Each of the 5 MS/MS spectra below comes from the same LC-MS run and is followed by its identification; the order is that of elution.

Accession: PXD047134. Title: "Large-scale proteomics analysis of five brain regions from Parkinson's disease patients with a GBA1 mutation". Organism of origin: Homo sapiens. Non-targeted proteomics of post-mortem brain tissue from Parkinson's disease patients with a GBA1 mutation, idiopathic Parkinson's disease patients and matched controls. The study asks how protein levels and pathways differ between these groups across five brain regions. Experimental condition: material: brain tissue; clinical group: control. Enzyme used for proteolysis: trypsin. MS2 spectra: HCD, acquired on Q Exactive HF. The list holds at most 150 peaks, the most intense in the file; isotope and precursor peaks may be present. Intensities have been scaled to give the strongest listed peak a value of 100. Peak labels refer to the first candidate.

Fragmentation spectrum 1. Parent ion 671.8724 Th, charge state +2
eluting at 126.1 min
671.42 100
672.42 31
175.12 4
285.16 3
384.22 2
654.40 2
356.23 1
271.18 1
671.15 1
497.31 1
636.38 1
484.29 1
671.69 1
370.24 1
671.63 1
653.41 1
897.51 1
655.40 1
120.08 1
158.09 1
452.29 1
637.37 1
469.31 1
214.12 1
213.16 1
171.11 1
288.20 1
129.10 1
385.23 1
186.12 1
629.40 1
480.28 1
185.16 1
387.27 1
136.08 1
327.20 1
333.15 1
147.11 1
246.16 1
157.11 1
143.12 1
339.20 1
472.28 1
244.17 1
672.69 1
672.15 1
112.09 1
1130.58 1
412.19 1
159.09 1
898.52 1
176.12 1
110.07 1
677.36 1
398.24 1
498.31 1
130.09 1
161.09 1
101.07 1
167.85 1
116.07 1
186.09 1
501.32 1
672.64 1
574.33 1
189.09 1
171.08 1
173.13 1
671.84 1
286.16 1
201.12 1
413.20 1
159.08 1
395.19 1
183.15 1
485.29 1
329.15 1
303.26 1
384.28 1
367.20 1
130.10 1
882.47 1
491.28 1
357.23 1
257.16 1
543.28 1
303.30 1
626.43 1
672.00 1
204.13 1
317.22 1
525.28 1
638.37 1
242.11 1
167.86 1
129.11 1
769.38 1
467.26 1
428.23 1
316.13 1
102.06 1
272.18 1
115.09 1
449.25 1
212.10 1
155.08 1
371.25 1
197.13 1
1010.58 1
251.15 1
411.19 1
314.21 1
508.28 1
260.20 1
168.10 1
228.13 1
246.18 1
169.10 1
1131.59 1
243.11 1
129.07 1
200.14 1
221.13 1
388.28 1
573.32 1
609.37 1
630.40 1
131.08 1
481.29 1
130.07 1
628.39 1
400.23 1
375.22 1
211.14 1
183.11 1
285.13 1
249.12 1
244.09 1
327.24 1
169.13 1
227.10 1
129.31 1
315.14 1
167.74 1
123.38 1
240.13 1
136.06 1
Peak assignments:
y1 147.11
y3 375.22
y4 472.28
y5 573.32
y8 897.51
y8^2 449.25
y9 1010.58
b2 186.09
b3 333.15
b5 543.28
y1-18 129.10
y1-17 130.09
b3-18 315.14
b3-17 316.13
b4-18 428.23
b5-18 525.28
a1 101.07
a2 158.09
E immonium 102.06
F immonium 120.08
y8 iso1 898.52
Suggested sequence: QGFLPLNTPVEK (0.90)
Backbone bonds with an ion: 8 of 11
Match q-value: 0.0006

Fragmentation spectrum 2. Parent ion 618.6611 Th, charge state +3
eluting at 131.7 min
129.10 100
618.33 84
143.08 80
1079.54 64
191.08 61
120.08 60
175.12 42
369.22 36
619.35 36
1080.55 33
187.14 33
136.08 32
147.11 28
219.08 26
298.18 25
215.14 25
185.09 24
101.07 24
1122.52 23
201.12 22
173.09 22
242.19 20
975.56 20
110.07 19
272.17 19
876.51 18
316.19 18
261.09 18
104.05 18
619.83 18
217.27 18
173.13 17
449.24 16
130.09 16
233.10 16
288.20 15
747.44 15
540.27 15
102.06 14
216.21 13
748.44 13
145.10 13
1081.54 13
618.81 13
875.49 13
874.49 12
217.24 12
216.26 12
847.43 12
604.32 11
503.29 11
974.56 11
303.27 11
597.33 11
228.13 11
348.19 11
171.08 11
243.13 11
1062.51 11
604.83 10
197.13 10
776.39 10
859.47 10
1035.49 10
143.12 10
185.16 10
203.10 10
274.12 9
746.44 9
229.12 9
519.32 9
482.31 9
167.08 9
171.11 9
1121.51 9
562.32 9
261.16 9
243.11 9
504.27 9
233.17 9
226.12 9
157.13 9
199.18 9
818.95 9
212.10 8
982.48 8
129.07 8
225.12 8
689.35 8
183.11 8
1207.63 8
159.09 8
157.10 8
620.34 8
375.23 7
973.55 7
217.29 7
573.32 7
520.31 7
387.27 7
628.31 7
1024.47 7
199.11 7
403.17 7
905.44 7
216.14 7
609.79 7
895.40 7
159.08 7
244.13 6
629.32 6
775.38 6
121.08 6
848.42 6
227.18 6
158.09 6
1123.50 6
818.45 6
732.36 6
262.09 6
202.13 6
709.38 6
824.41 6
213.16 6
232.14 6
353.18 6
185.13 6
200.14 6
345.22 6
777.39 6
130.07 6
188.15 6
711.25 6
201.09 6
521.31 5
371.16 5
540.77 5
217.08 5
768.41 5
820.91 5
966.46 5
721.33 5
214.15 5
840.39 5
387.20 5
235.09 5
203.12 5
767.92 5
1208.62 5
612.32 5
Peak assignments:
y1 147.11
y2 261.16
y3 348.19
y4 449.24
y4^2 225.12
y5 562.32
y6 709.38
y7 824.41
y9 982.48
y10 1079.54
y10^2 540.27
y11 1207.63
y11^2 604.32
y14^2 767.92
y15^2 818.45
b2 219.08
y1-18 129.10
y1-17 130.09
y2-17 244.13
y10-17 1062.51
b4-18 403.17
b6-18 629.32
a2 191.08
TTI-18 internal 298.18
TTI internal 316.19
PSAD internal 371.16
M immonium 104.05
F immonium 120.08
F immonium iso1 121.08
y10^2 iso1 540.77
y15^2 iso1 818.95
y10 iso1 1080.55
Suggested sequence: SMTTILKPSADFLTSNK (0.99)
Backbone bonds with an ion: 12 of 16
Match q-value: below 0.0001

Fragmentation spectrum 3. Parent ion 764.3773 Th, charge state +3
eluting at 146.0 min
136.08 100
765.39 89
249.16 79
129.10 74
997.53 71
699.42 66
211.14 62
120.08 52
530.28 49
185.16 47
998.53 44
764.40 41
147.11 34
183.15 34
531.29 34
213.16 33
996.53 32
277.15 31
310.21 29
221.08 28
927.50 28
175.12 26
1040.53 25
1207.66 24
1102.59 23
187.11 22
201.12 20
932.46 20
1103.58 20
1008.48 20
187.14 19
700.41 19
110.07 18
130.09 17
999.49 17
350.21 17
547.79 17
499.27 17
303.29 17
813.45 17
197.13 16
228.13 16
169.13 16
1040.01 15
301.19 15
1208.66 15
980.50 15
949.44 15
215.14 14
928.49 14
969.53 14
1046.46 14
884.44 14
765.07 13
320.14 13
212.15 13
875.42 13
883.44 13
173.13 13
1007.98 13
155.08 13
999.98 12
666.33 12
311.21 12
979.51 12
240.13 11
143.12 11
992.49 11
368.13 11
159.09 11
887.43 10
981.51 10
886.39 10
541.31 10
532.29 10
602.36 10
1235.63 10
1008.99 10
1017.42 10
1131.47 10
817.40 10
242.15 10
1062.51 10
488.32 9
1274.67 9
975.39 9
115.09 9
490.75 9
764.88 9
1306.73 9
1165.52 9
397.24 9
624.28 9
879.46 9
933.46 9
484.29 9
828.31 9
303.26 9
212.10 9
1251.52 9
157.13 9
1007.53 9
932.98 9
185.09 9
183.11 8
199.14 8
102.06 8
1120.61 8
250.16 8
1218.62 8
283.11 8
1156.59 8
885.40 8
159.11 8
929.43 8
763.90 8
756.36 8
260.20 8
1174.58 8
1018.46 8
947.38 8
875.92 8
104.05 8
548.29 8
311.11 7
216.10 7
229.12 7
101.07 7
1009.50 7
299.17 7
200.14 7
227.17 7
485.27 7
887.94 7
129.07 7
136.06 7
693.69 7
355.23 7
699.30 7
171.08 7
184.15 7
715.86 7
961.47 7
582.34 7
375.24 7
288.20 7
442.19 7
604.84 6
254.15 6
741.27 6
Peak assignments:
y1 175.12
y3 375.24
y4 488.32
y5 602.36
y6 699.42
y6^2 350.21
y7 813.45
y8 927.50
y11 1274.67
y17^2 1007.98
b2 277.15
b7 886.39
b8 1017.42
b10 1251.52
y15-17^2 885.40
a2 249.16
E immonium 102.06
M immonium 104.05
H immonium 110.07
F immonium 120.08
Y immonium 136.08
a2 iso1 250.16
y6 iso1 700.41
y17^2 iso1 1008.48
y17^2 iso2 1008.99
Suggested sequence: YIIDEDHMSFINNPNLTVR (0.99)
Backbone bonds with an ion: 11 of 18
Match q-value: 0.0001

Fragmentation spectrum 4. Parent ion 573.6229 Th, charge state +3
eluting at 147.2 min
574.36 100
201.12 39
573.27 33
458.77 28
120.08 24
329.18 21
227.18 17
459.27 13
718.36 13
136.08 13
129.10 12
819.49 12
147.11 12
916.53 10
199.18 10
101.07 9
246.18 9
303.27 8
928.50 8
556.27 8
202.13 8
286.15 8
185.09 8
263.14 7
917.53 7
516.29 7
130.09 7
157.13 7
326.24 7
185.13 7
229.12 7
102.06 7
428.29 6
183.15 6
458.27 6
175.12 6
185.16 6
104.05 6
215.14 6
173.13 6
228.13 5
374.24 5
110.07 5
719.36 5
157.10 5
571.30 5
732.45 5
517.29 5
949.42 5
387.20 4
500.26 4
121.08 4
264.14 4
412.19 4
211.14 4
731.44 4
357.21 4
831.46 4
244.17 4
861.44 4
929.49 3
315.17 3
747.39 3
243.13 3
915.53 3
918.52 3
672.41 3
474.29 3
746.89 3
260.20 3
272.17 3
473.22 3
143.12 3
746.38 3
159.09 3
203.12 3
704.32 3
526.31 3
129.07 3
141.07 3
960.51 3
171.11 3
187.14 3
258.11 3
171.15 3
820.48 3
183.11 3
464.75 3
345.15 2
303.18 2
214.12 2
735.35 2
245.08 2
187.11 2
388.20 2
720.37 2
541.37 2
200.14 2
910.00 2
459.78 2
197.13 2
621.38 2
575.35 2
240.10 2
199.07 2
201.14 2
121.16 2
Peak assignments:
y1 175.12
y2 272.17
y4 500.26
y5 571.30
y5^2 286.15
y6 718.36
y7 831.46
y8 928.50
y8^2 464.75
E immonium 102.06
F immonium 120.08
F immonium iso1 121.08
y6 iso1 719.36
y6 iso2 720.37
y8 iso1 929.49
Suggested sequence: ANSEEFIPIFANNPR (0.90)
Backbone bonds with an ion: 7 of 14
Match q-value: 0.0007

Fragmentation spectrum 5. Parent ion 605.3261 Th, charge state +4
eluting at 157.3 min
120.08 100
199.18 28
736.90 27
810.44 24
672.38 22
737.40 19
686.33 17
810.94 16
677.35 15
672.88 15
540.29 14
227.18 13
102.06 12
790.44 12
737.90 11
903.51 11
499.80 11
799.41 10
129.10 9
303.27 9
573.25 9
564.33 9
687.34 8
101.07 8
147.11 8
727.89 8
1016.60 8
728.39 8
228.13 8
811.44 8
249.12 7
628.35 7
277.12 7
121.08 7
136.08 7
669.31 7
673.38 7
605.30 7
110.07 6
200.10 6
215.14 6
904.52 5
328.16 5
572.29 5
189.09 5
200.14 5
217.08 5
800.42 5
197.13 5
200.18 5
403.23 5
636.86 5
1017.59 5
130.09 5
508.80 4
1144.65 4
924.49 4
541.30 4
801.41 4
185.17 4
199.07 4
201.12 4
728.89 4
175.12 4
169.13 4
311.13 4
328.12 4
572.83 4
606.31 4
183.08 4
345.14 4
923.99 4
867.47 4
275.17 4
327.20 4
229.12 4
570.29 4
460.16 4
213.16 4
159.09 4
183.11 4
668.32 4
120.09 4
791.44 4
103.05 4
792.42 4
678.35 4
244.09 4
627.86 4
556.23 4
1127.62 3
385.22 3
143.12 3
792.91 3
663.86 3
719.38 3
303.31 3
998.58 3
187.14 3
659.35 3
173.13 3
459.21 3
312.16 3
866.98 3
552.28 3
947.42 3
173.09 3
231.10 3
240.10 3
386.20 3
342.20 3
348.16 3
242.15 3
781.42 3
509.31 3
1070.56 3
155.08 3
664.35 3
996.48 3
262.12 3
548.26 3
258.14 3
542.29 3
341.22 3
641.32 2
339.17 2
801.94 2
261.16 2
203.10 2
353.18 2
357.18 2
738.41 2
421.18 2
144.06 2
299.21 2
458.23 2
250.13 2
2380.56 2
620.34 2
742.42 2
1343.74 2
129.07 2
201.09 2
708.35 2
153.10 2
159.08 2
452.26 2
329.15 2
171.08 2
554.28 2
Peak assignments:
y1 147.11
y2 275.17
y3 403.23
y4 540.29
y5 677.35
y6 790.44
y7 903.51
y7^2 452.26
y8 1016.60
y8^2 508.80
y9 1144.65
y9^2 572.83
y10^2 636.86
y11^2 672.38
y12^2 736.90
y13^2 810.44
y14^2 866.98
y15^2 923.99
y16^3 659.35
b2 227.18
b3 342.20
b5 572.29
b6 686.33
b7 799.41
y1-18 129.10
y1-17 130.09
y2-17 258.14
y3-18 385.22
y3-17 386.20
y9-17 1127.62
y10-17^2 628.35
y11-17^2 663.86
y12-18^2 727.89
b5-18 554.28
b6-18 668.32
b6-17 669.31
b7-18 781.42
a2 199.18
EA-28 internal 173.09
EA-18 internal 183.08
DT-28 internal 189.09
DT-18 internal 199.07
AQ internal 200.10
NL-28 internal 200.14
EA internal 201.09
LD-28 internal 201.12
TE-28 internal 203.10
DT internal 217.08
NL internal 228.13
LD internal 229.12
TE internal 231.10
QL internal 242.15
EN internal 244.09
FE-28 internal 249.12
LF internal 261.16
FE internal 277.12
EAQ-18 internal 311.13
AQQ internal 328.16
EAQ internal 329.15
ENL-18 internal 339.17
TEN internal 345.14
FEA internal 348.16
ENL internal 357.18
TENL internal 458.23
DTEN internal 460.16
Q immonium 101.07
E immonium 102.06
H immonium 110.07
F immonium 120.08
F immonium iso1 121.08
a2 iso1 200.18
FE-28 internal iso1 250.13
y4 iso1 541.30
y11^2 iso1 672.88
y5 iso1 678.35
b6 iso1 687.34
y12-18^2 iso1 728.39
y12-18^2 iso2 728.89
y12^2 iso1 737.40
y12^2 iso2 737.90
y12^2 iso3 738.41
y6 iso1 791.44
b7 iso1 800.42
y13^2 iso1 810.94
y13^2 iso2 811.44
y7 iso1 904.52
y15^2 iso1 924.49
y8 iso1 1017.59
Suggested sequence: ILDTENLFEAQQLLLHHQQK (0.99)
Backbone bonds with an ion: 18 of 19
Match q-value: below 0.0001